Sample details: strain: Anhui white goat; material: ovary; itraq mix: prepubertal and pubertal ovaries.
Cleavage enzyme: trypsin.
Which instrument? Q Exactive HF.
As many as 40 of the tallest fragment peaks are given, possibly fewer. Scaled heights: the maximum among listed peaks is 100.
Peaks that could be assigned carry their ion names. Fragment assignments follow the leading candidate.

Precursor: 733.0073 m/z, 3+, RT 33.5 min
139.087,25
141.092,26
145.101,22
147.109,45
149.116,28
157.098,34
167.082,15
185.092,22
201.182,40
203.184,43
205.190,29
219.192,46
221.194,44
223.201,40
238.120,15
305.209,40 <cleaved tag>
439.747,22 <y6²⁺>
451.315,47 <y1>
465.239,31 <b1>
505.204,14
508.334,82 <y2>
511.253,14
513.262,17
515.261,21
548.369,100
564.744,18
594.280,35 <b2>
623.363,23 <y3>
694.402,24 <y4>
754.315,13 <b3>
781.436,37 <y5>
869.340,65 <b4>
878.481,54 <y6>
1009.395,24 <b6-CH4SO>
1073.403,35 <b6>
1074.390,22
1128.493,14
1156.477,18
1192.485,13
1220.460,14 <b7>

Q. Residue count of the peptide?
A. 14 amino acid residues.

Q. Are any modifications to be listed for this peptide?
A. Affirmative: an iTRAQ 8-plex tag on the N-terminus, carbamidomethylation on C1, carbamidomethylation on C3, oxidation on M5 and an iTRAQ 8-plex tag on K14.

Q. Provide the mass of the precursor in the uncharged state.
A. 2196.000 Da; that is (m/z − 1.00728) times 3.

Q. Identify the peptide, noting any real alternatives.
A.
- (itraq8)-C(cam)EC(cam)DM(ox)GFVPSADGK(itraq8) [very strong, 99%]

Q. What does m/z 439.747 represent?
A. Peak at m/z 439.747, assigned y6²⁺: the last 6 residues (PSADGK), charge 2+.

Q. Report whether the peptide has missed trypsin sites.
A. Count: 0.